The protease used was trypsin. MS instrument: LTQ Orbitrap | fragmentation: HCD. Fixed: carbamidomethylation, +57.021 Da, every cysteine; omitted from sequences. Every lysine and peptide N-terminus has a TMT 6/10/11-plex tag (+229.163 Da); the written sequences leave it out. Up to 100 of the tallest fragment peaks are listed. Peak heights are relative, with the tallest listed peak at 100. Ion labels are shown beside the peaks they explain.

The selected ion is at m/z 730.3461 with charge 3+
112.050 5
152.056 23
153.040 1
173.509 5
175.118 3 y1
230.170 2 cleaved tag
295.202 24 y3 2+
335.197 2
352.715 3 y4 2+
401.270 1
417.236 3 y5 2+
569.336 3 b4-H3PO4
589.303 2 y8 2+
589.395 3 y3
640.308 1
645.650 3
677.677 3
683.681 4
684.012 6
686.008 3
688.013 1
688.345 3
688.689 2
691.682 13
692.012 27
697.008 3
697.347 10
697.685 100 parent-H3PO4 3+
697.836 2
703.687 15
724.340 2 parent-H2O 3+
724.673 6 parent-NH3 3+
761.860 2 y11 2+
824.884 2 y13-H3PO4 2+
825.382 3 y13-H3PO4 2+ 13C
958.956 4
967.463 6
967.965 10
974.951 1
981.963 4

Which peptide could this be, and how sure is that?
GRGS[Phospho]ESEQSEEDGKR, probability 0.85 / GRGSES[Phospho]EQSEEDGKR, probability 0.10

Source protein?
AP-3 complex subunit beta-2 (AP3B2, Q13367), residues 730 to 744.

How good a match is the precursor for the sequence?
From the calculated m/z, 730.3460, an error of +0.1 ppm follows.